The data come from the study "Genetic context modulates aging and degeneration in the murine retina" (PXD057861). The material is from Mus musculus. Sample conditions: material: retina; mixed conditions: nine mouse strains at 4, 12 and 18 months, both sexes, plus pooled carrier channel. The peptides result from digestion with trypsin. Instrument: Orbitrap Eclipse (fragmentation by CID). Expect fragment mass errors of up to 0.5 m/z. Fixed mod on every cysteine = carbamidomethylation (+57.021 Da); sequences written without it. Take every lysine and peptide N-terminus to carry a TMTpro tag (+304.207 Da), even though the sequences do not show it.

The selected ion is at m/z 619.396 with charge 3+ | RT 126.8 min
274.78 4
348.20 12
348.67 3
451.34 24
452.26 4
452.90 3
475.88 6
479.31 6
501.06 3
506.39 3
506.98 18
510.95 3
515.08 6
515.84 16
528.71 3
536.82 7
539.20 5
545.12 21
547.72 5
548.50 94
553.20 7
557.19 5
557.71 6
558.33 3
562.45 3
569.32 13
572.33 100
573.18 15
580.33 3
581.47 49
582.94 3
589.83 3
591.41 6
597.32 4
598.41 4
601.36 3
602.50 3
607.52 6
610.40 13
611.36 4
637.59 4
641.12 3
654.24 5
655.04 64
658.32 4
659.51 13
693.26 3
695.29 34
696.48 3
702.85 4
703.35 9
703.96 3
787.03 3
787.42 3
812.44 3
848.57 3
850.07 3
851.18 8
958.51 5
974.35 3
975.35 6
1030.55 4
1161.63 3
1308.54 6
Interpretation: LITITTTLFPK
Assignment confidence: 85%
Competing matches: another sequence or form, 15%
Theoretical neutral mass: 1855.1680 Da; Matched intensity: 60%; Cleavages seen: 3 of 10; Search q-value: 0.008; Organism: Mus musculus; Measured neutral mass: 1855.166 Da; Residues the ladder does not order: L1-L8
Matched peaks:
572.33: b8-H2O++
548.50: y2
655.04: b9++
581.47: b8++
695.29: y3
451.34: y1
515.84: b7-H2O++
348.20: y3++
703.35: b10++
1030.55: b7-H2O
452.26: y1 M+1
1161.63: b8
696.48: y3 M+1